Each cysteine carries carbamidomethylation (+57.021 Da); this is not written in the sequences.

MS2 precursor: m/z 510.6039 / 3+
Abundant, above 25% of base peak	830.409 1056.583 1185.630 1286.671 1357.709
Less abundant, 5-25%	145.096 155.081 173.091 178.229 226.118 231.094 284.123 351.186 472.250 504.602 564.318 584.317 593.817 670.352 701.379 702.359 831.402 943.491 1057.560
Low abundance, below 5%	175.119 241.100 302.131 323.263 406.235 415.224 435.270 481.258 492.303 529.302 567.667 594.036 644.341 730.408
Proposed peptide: ATATELLEHEFIR, probability 0.99
Modifications: none
Formula: C68H108N18O22
Monoisotopic mass: 1528.7886 Da
Precursor mass error: +0.9 ppm
Intensity explained: 85%
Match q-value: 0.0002
Precursor neutral mass: 1528.790 Da
Residues the ladder does not order: A1-T2, F11-I12
Assignments: 1357.71 is y11, 1286.67 is y10, 1056.58 is y8, 830.41 is y6, 1185.63 is y9, 943.49 is y7, 701.38 is y5, 145.10 is a2, 173.09 is b2, 670.35 is y11-H2O++, 564.32 is y4, 472.25 is y7++, 155.08 is b2-H2O, 226.12 is b3-H2O, 284.12 is internal ATE-H2O, 584.32 is y9-H2O++, 351.19 is y5++, 504.60 is precursor-H2O+++, 175.12 is y1, 435.27 is y3, 302.13 is internal ATE

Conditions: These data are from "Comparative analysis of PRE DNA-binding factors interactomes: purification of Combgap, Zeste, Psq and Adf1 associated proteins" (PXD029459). Taxon: Drosophila melanogaster. Experimental condition: strain: S2 cells; material: nuclear extract; extract: immunoprecipitation eluate. Protease for the digest: trypsin. Spectra were acquired on Orbitrap Fusion Lumos.